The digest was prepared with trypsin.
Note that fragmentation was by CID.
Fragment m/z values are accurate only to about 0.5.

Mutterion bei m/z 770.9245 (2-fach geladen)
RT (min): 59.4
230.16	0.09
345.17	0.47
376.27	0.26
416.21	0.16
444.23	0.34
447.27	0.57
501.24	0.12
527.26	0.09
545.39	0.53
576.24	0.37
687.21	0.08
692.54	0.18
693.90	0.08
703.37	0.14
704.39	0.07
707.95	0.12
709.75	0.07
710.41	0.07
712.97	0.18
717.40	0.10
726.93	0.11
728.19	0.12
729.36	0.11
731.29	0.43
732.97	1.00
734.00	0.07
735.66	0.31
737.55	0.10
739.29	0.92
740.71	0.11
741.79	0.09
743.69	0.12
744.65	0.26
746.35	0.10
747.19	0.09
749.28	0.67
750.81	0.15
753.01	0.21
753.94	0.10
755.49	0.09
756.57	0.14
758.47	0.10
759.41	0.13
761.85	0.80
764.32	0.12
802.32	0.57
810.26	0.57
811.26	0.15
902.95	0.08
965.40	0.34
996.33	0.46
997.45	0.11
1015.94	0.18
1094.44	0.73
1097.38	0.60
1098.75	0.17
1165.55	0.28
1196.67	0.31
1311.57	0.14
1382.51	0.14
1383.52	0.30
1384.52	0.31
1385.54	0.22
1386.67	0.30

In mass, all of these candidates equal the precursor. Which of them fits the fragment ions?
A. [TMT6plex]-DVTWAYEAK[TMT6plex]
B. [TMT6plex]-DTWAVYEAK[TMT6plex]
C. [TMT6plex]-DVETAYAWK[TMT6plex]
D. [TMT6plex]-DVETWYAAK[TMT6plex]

A

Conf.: high
Interpreted peaks:
b1 345.17
y1 376.27
a2 416.21
b2 444.23
y2 447.27
b3-H2O 527.26
b3 545.39
y3 576.24
b4 731.29
y4 739.29
parent-H2O(2+) 761.85
b5 802.32
y5 810.26
y5 M+1 811.26
b6 965.40
y6 996.33
y6 M+1 997.45
b7 1094.44
y7 1097.38
b8 1165.55
y8 1196.67